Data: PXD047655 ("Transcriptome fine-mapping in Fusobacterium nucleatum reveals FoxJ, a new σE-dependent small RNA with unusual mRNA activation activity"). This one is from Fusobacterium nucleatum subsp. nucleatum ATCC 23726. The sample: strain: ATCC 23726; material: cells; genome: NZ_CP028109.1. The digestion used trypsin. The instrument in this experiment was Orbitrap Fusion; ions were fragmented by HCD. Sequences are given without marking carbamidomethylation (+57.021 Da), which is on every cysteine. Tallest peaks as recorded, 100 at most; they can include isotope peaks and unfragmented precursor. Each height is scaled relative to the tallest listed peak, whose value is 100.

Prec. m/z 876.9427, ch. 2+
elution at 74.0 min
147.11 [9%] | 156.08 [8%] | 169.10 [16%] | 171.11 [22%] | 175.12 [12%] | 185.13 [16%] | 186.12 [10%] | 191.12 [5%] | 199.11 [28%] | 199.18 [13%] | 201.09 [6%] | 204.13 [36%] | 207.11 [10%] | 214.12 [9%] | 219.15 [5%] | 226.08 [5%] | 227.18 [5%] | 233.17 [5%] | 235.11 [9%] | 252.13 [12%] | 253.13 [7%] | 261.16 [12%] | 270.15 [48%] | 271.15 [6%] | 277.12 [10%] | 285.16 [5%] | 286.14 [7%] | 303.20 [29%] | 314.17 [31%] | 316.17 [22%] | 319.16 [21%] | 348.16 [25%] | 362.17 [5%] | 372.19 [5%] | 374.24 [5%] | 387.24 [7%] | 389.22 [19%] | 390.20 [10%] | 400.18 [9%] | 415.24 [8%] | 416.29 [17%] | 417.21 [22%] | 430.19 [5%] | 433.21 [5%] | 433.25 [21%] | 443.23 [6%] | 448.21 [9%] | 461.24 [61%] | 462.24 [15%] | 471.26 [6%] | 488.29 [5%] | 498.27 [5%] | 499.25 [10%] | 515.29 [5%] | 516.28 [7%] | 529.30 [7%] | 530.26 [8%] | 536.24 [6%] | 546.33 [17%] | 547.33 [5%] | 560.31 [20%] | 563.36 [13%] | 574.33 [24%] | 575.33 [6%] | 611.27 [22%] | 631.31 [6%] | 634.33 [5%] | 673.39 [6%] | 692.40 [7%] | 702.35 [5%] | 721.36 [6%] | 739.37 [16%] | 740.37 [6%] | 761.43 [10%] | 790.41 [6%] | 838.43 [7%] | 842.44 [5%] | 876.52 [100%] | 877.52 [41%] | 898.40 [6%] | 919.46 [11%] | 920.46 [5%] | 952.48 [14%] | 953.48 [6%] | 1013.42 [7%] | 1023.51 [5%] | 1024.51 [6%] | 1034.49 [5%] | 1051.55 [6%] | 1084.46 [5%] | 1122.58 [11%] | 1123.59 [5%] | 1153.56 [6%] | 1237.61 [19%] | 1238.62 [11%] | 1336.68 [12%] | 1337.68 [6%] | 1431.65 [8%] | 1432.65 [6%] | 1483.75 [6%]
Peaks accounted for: 147.11 y_1 | 204.13 y_2 | 319.16 y_3 | 448.21 y_4 | 611.27 y_5 | 739.37 y_6 | 838.43 y_7 | 952.48 y_8 | 1051.55 y_9 | 1122.58 y_10 | 1237.61 y_11 | 1336.68 y_12 | 1483.75 y_13 | 199.11 b_2 | 270.15 b_3 | 417.21 b_4 | 516.28 b_5 | 631.31 b_6 | 702.35 b_7 | 186.12 y_2-H2O | 430.19 y_4-H2O | 721.36 y_6-H2O | 252.13 b_3-H2O | 498.27 b_5-H2O | 171.11 a_2 | 389.22 a_4 | 488.29 a_5 | 285.16 AVN internal | 286.14 VDA internal | 316.17 PAF internal | 362.17 FVD internal | 400.18 DAVN internal | 415.24 PAFV internal | 433.21 AFVD internal | 530.26 PAFVD internal | 536.24 KYEN[+0.9840] internal | 271.15 b_3 iso1 | 740.37 y_6 iso1 | 953.48 y_8 iso1 | 1123.59 y_10 iso1 | 1238.62 y_11 iso1 | 1337.68 y_12 iso1
Assignment: TPAFVDAVNVKYEN[+0.9840]GK
Certainty: high
Modified residues: deamidation on N14 | Calculated monoisotopic mass: 1751.8730 Da | Error: -1.2 ppm | Matched intensity: 40% | Backbone bonds with an ion: 14 of 15 | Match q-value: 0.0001 | Neutral mass: 1751.871 Da